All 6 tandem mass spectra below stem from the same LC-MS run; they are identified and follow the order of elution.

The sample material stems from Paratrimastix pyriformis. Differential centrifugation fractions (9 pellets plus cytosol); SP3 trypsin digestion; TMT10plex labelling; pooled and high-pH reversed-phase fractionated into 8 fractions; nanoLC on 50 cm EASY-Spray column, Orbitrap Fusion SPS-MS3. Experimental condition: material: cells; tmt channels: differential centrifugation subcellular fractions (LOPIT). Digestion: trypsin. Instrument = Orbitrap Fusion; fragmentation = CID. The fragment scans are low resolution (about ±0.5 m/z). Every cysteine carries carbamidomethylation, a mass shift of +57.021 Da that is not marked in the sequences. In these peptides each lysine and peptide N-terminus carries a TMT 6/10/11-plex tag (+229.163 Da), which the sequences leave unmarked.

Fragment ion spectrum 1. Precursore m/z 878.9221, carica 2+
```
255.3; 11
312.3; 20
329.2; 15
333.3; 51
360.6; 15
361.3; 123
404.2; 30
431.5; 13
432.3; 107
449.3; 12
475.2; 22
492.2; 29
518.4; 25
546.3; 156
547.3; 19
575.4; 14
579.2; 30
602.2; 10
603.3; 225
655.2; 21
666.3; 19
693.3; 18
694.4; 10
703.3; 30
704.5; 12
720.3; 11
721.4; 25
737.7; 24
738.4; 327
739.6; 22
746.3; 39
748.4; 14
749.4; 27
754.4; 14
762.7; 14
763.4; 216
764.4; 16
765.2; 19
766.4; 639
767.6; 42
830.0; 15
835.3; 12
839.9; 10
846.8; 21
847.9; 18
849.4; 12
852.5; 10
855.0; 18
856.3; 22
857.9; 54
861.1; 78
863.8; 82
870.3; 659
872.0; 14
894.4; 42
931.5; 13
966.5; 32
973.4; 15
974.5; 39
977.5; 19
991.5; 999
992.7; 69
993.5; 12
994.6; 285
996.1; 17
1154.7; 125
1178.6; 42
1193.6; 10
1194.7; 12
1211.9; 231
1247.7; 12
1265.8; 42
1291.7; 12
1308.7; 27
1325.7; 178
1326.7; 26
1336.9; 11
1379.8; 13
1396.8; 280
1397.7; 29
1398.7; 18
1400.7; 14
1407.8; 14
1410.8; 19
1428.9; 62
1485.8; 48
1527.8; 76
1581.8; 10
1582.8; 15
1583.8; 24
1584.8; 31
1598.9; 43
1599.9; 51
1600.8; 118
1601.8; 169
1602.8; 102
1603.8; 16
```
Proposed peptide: MANGYPMPSSYGPR [99%]
Explained intensity: 77%
Precursor neutral mass: 1755.830 Da
Order not fixed by the main ion series: P8-S9, P13-R14
Fragment annotation: y_9 at 991.5 | prec-H2O^2 at 870.3 | b_5 at 766.4 | a_5 at 738.4 | b_7 at 994.6 | y_13 at 1396.8 | y_11 at 1211.9 | b_4 at 603.3 | y_7 at 763.4 | y_12 at 1325.7 | b_3 at 546.3 | y_10 at 1154.7 | b_1 at 361.3 | b_2 at 432.3 | b_6 at 863.8 | y_9 13C at 992.7 | b_11 at 1428.9 | a_1 at 333.3 | b_12 at 1485.8 | b_9 at 1178.6 | b_10 at 1265.8 | y_8 at 894.4 | y_9-NH3 at 974.5 | y_7-NH3 at 746.3 | y_5 at 579.2 | a_2 at 404.2 | y_4 at 492.2 | y_13 13C at 1397.7 | y_12-NH3 at 1308.7 | b_5-NH3 at 749.4 | y_12 13C at 1326.7 | a_3 at 518.4 | y_4-NH3 at 475.2 | b_3 13C at 547.3 | y_7 13C at 764.4

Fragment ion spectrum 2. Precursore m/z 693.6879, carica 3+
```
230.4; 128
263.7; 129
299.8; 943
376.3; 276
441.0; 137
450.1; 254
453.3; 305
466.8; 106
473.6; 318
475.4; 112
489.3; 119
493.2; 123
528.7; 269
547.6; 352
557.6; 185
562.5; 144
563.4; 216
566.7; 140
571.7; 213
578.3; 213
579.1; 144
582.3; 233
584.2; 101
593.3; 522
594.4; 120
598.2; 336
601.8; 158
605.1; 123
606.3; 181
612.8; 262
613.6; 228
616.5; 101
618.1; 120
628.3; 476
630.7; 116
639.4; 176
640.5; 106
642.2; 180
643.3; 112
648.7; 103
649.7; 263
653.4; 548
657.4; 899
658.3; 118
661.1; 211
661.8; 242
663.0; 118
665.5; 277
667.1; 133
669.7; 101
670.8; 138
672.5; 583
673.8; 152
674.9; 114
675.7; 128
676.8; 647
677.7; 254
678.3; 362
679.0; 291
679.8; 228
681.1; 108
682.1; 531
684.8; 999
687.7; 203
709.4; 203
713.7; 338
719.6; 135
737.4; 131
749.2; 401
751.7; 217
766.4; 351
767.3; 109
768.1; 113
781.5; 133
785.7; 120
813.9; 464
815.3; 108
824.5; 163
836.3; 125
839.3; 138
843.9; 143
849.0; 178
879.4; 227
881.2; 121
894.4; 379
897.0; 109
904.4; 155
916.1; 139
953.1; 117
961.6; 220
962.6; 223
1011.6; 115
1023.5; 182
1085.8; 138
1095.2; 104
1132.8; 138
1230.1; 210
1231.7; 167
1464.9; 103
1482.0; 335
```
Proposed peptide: RPDQATSAEQIAEMFR [99%]
Explained intensity: 35%
Precursor neutral mass: 2078.042 Da
Order not fixed by the main ion series: R1-D3, Q4-A5
Fragment annotation: b_3^2 at 299.8 | b_10^2 at 657.4 | y_5 at 653.4 | b_9^2 at 593.3 | b_13^2 at 813.9 | b_12^2 at 749.2 | y_7 at 894.4 | y_9^2 at 547.6 | y_6 at 766.4 | b_11^2 at 713.7 | b_3 at 598.2 | y_13 at 1482.0 | y_3 at 453.3 | b_8^2 at 528.7 | b_6^2 at 450.1 | y_4 at 582.3 | b_14^2 at 879.4 | b_4-NH3 at 709.4 | y_8 at 1023.5 | y_11^2 at 642.2 | b_15^2 at 953.1 | y_6 13C at 767.3

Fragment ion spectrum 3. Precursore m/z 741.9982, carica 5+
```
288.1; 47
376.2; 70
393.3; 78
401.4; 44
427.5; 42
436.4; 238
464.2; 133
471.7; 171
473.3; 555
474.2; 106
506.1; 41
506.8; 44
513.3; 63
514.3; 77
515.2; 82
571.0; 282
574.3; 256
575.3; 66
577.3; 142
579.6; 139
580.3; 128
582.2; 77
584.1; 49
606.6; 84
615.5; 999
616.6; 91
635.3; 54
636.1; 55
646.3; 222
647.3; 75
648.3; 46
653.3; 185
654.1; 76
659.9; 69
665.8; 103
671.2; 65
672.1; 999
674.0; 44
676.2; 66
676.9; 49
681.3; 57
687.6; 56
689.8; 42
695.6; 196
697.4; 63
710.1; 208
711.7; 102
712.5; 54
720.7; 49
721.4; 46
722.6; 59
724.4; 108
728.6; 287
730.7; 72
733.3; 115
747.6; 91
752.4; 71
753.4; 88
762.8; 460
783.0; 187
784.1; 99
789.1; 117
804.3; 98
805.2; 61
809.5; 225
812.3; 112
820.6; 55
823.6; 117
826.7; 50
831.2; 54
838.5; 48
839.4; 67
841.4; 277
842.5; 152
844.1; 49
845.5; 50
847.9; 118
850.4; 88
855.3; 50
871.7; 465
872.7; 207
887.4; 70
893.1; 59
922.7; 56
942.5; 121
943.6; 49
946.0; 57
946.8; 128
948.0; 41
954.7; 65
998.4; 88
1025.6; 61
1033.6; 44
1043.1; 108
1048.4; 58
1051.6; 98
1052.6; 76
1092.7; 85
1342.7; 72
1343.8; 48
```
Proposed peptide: ESEAPAQSEALPTDGAASAAVPVTAAAAAPSLTPK [90%]
Explained intensity: 41%
Precursor neutral mass: 3704.955 Da
Order not fixed by the main ion series: E1-A4, P5-S8, E9-A10, P12-V21, P22-A29, P30-S31
Fragment annotation: b_11^2 at 672.1 | b_10^2 at 615.5 | y_2 at 473.3 | y_6 at 871.7 | y_14^2 at 762.8 | y_3 at 574.3 | y_6^2 at 436.4 | b_4 at 646.3 | y_6 13C at 872.7 | y_7^2 or b_7^2 at 471.7 | y_7 or b_7 at 942.5 | y_2 13C at 474.2 | b_8^2 at 515.2 | b_4 13C at 647.3 | b_11 at 1342.7 | y_1 at 376.2 | y_4 at 687.6 | b_11 13C at 1343.8

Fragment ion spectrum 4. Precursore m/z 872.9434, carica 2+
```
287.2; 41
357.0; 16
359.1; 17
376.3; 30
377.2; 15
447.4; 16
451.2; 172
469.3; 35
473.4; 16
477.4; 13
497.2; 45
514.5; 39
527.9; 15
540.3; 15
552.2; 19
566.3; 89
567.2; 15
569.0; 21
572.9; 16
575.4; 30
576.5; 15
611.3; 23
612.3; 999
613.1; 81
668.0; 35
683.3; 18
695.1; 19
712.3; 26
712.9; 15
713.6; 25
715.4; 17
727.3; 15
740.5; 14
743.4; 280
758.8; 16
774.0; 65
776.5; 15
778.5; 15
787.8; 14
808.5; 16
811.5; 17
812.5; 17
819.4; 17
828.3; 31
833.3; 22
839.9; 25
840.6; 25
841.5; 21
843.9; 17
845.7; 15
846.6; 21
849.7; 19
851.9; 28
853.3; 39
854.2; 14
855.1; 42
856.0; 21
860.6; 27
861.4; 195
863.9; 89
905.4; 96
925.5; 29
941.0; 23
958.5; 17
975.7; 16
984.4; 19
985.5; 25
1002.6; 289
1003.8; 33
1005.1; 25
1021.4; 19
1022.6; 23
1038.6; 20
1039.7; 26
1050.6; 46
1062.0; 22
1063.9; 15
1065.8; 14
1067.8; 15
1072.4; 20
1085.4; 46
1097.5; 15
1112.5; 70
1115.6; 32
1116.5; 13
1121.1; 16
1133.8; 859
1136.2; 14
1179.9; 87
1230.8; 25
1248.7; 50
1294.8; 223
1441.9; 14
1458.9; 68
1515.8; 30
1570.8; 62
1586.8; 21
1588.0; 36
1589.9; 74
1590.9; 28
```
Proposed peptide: GPLDMPPLEDFER [99%]
Explained intensity: 64%
Precursor neutral mass: 1743.872 Da
Order not fixed by the main ion series: G1-L3, P7-L8, F11-E12
Fragment annotation: b_4 at 612.3 | y_9 at 1133.8 | y_8 at 1002.6 | b_5 at 743.4 | b_10 at 1294.8 | y_3 at 451.2 | y_7 at 905.4 | prec-H2O^2 at 863.9 | y_4 at 566.3 | b_9 at 1179.9 | b_4 13C at 613.1 | b_12 at 1570.8 | y_10 at 1248.7 | b_8 at 1050.6 | b_3 at 497.2 | a_3 at 469.3 | y_8 13C at 1003.8 | y_9-H2O at 1115.6 | y_8-NH3 at 985.5 | b_6 at 840.6 | a_8 at 1022.6 | y_4 13C at 567.2

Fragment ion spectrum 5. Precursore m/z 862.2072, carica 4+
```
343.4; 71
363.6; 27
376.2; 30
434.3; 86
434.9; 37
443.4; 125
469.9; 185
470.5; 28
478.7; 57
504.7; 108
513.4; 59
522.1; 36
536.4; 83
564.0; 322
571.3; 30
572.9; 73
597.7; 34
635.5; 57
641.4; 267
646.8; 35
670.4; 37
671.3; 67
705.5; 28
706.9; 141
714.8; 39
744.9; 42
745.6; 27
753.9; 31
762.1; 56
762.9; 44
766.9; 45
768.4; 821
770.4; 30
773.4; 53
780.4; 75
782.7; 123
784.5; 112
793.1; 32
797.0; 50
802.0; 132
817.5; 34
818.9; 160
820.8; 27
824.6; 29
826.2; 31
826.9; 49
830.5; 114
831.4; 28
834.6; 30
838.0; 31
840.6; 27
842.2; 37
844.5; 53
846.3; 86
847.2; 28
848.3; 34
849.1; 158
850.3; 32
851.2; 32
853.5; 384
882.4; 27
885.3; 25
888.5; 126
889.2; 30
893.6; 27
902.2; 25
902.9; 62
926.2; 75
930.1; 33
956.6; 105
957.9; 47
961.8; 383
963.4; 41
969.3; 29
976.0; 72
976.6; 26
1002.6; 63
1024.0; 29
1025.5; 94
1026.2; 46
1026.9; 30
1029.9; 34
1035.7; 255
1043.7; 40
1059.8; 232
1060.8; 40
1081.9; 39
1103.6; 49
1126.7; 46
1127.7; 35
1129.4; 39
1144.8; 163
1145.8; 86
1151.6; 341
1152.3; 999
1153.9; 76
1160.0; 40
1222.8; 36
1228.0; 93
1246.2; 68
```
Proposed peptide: VLEVNTASTPSPVPGPGDDLLDAVAQHCK [99%]
Explained intensity: 36%
Precursor neutral mass: 3444.800 Da
Order not fixed by the main ion series: V1-V4, P10-S11, P12-V13, P14-H27, C28-K29
Fragment annotation: y_20^3 at 768.4 | y_16^2 at 961.8 | y_20^2 at 1151.6 | y_16^3 at 641.4 | y_18^2 at 1059.8 | b_9 at 1144.8 | y_18^3 at 706.9 | y_21^3 at 802.0 | b_16^2 or y_24^3 at 888.5 | b_6^2 at 443.4 | b_5 at 784.5 | b_7 at 956.6 | y_7-NH3 or b_8-H2O at 1025.5 | b_9 13C at 1145.8 | y_2 at 536.4 | b_8 at 1043.7 | b_4 at 670.4

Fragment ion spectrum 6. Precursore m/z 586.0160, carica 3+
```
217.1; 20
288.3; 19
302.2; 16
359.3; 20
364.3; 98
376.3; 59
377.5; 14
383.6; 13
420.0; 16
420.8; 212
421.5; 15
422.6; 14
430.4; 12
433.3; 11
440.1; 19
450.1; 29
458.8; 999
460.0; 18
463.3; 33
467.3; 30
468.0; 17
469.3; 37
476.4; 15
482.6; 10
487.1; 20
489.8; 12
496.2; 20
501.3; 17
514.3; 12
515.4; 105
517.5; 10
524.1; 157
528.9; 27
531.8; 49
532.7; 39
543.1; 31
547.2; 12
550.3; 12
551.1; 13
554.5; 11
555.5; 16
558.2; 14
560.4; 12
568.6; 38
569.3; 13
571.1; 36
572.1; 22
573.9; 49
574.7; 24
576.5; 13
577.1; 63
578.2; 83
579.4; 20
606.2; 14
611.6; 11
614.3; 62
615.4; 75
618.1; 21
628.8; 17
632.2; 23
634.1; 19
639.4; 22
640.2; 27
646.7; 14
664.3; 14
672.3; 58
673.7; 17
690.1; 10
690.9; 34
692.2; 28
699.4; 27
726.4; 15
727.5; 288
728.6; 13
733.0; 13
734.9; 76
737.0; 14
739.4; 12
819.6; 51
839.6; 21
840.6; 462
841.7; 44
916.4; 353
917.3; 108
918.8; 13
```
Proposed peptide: AAELLLPFGGQAALR [99%]
Explained intensity: 65%
Precursor neutral mass: 1755.026 Da
Order not fixed by the main ion series: A1-L4, G10-A12, L14-R15
Fragment annotation: y_9^2 at 458.8 | b_6 at 840.6 | y_9 at 916.4 | b_5 at 727.5 | b_6^2 at 420.8 | y_9 13C at 917.3 | y_10^2 at 515.4 | b_5^2 at 364.3 | b_13^2 at 734.9 | y_6 at 615.4 | b_4 at 614.3 | y_7 at 672.3 | y_8 at 819.6 | b_6 13C at 841.7 | b_7^2 at 469.3 | y_3 at 359.3 | b_5 13C at 728.6